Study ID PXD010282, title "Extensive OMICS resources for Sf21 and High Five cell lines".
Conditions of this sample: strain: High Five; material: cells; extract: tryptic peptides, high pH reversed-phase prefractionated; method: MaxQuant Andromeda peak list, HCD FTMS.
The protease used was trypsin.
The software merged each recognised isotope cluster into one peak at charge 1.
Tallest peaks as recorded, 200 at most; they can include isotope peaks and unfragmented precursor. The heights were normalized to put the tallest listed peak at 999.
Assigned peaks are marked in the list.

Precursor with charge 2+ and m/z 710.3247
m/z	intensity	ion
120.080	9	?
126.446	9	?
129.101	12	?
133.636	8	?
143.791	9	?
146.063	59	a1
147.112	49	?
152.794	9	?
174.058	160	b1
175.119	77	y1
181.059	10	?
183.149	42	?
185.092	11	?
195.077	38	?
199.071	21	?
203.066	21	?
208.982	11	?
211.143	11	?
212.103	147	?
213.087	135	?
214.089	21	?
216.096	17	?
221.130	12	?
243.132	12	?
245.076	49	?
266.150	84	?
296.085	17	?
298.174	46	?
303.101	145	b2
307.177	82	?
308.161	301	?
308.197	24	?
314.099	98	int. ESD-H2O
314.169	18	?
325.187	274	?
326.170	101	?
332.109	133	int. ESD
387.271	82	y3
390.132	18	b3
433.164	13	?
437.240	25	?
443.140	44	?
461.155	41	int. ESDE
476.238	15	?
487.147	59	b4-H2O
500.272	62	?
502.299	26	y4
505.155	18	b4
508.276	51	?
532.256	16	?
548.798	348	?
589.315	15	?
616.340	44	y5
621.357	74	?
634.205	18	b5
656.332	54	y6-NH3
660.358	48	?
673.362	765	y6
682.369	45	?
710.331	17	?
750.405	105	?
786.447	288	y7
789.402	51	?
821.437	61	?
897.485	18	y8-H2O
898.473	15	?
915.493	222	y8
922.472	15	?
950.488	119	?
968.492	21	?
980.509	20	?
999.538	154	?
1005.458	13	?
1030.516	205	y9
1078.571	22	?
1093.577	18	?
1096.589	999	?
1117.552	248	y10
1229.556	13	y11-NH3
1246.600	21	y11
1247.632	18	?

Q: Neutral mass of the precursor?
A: Multiplying (m/z − 1.00728) by 2 gives a neutral mass of 1418.635 Da.

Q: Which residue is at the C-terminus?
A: Arginine [R].

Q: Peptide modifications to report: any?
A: Yes; acetylation on the N-terminus.

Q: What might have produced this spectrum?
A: (+42.01)-MESDEIGNDLVR
Estimated probability: 0.99

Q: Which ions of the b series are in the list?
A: b1, b2, b3, b4 and b5.

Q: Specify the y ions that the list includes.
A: y1, y3, y4, y5, y6, y7, y8, y9, y10 and y11.

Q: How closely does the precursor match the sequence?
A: +0.1 ppm, based on a calculated m/z of 710.3247.